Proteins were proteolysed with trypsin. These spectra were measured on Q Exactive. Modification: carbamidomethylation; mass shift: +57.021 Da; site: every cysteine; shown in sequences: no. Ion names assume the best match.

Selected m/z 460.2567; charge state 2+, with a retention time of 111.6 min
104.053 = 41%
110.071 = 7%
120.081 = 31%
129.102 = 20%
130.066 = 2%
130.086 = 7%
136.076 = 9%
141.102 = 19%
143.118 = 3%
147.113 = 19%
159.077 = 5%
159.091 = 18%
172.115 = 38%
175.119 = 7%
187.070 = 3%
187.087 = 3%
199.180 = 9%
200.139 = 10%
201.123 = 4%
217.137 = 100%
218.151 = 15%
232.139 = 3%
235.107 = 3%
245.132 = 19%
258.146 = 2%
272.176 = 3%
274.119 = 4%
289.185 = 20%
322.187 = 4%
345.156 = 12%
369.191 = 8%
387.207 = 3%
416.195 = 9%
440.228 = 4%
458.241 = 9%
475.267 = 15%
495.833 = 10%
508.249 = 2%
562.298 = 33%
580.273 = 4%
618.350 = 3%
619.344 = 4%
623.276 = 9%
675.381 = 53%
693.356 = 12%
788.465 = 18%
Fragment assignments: y1 147.113, y2 218.151, y3 289.185, y4 475.267, y5 562.298, y6 675.381, y7 788.465, b2 245.132, y1-H2O 129.102, y1-NH3 130.086, y2-H2O 200.139, y2-NH3 201.123, y4-NH3 458.241, a2 217.137, internal-SW 274.119, internal-SWA 345.156, internal-SWAA 416.195, immonium M 104.053, immonium W 159.091
Shortlist:
1. MLLSWAAK - 99%
Mods: none
Calculated mass: 918.4997 Da
Error: -0.9 ppm
Intensity explained: 67%
Bond coverage: 7 of 7
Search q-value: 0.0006